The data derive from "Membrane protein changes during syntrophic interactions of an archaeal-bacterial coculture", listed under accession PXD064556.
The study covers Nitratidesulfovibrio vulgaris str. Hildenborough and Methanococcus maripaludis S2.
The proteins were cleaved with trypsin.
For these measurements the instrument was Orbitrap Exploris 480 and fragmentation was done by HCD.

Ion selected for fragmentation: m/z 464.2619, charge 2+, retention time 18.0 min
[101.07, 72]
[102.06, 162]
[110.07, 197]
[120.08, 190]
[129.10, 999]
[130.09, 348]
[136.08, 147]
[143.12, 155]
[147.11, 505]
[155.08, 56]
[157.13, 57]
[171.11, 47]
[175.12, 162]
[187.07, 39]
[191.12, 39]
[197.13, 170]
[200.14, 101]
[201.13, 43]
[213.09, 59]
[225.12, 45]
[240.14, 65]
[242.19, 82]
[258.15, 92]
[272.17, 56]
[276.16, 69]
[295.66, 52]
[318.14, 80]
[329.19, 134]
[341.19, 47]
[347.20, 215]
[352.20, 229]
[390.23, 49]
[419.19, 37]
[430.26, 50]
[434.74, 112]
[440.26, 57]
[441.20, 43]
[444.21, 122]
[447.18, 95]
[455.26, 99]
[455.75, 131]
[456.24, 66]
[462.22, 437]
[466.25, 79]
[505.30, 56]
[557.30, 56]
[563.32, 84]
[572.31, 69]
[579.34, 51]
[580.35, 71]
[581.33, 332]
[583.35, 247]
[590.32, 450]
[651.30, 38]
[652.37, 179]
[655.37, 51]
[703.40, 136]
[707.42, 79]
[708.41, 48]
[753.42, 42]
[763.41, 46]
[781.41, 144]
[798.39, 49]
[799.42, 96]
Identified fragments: 101.07 -> imm. Q, 102.06 -> imm. E, 129.10 -> y1-H2O, 130.09 -> y1-NH3, 147.11 -> y1, 187.07 -> DA internal, 197.13 -> a2, 225.12 -> b2, 242.19 -> LK internal, 258.15 -> y2-H2O, 276.16 -> y2, 295.66 -> y5^2+, 347.20 -> y3, 352.20 -> y6^2+, 444.21 -> y4-H2O, 455.26 -> prec-H2O^2+, 455.75 -> prec-NH3^2+, 462.22 -> y4, 563.32 -> b5-H2O, 572.31 -> y5-H2O, 581.33 -> b5, 590.32 -> y5, 652.37 -> b6, 703.40 -> y6, 753.42 -> a7, 763.41 -> b7-H2O, 781.41 -> b7
Matches:
  (-17.03)-QLLKDAEK (prob. 0.99)
Modified residues: cyclisation to pyroglutamate on the N-terminus
Error: +2.1 ppm
Matched intensity: 64%
Backbone bonds with an ion: 6 of 7
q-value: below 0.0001
Precursor neutral mass: 926.509 Da
Order not fixed by the main ion series: Q1-L2